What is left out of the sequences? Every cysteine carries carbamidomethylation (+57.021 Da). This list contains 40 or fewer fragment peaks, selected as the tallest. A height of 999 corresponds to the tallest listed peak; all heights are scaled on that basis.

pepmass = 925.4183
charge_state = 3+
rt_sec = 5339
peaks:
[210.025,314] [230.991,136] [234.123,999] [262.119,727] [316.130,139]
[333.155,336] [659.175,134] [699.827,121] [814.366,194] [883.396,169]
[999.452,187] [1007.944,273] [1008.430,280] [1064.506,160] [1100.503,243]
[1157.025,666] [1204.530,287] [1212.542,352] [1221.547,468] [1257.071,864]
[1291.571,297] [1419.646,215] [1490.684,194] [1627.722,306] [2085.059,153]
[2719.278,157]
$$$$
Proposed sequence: NFAEGGAISYHHAQSPMEYAEATHR, probable, 90%
PTMs: none; Mass error: +1.0 ppm
Assignments: 234.123 -> a2; 1257.071 -> y23++; 262.119 -> b2; 1157.025 -> y21++; 1221.547 -> y22++; 1212.542 -> y22-H2O++; 333.155 -> b3; 1627.722 -> y14; 1291.571 -> y11; 1204.530 -> y10; 1007.944 -> y17++; 814.366 -> y14++; 316.130 -> b3-NH3

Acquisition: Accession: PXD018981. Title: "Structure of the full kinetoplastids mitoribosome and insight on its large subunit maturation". Species in the dataset: Leishmania tarentolae and Trypanosoma cruzi cruzi. Protease: trypsin. Instrument used: Q Exactive.